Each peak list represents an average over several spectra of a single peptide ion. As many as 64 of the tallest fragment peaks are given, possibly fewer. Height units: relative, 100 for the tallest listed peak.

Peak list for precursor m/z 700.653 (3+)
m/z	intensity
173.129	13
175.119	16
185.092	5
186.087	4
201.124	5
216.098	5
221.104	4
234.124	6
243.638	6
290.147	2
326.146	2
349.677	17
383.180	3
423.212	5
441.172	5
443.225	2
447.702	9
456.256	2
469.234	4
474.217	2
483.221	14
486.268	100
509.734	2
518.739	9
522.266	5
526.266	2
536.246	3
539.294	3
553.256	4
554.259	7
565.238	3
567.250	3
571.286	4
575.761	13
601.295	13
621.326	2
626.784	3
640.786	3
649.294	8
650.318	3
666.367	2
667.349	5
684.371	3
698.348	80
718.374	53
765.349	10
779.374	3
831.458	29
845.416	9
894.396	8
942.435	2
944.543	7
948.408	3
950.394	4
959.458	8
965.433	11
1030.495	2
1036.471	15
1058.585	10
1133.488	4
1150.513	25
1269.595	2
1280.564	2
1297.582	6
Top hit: TVTHM(+57.02)QDEAANFPDPVDR
How sure: tentative
Other candidates: TVTH(+57.02)MQDEAANFPDPVDR (speculative); TVTHMQDE(+57.02)AANFPDPVDR (speculative); TVTHMQD(+57.02)EAANFPDPVDR (speculative)
Localization is not certain.
Protein match: RNA polymerase-binding transcription factor DksA (dksA, P0ABS1)
Position in protein: 58-75
Ions assigned, assuming the first:
173.129 → a2
175.119 → y1
186.087 → internal-AN
201.124 → b2
243.638 → y4 2+
290.147 → y2
349.677 → y6 2+
423.212 → y7 2+
486.268 → y4
601.295 → y5
698.348 → y6
845.416 → y7
942.435 → y8-NH3
959.458 → y8
1030.495 → y9

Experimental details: Species of origin: Escherichia coli. The experiment used HCD for fragmentation.